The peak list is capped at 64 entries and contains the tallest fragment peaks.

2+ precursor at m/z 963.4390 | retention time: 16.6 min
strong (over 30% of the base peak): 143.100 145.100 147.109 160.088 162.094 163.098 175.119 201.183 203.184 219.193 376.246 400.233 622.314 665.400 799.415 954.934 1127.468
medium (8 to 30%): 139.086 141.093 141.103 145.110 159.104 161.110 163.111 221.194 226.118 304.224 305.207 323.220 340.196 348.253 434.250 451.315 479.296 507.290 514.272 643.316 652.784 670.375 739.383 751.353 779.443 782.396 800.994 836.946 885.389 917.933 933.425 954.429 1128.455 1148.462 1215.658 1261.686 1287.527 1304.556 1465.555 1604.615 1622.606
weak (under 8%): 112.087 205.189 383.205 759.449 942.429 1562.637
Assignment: [iTRAQ8plex]-AMDEC[Carbamidomethyl]TDEGGRPQR, 99%
Mass error: -2.1 ppm
Matched intensity: 33%
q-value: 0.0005
Order taken from the database: C5-D7, G9-R11, P12-Q13
Assignments: 112.087 imm(R-NH3), 175.119 y(1), 348.253 a(1), 376.246 b(1), 383.205 y(3)-NH3, 400.233 y(3), 479.296 a(2), 507.290 b(2), 622.314 b(3), 652.784 y(11)^2+, 670.375 y(6), 751.353 b(4), 782.396 y(7)-NH3, 799.415 y(7), 954.429 precursor-H2O^2+, 954.934 precursor-NH3^2+, 1127.468 b(7), 1287.527 y(11)-NH3, 1304.556 y(11)

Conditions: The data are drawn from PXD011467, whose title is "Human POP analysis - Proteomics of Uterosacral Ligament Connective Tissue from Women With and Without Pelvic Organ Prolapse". Sample: Homo sapiens. Experimental condition: material: uterosacral ligament connective tissue. Proteins were digested with trypsin. Analysis was carried out on Q Exactive.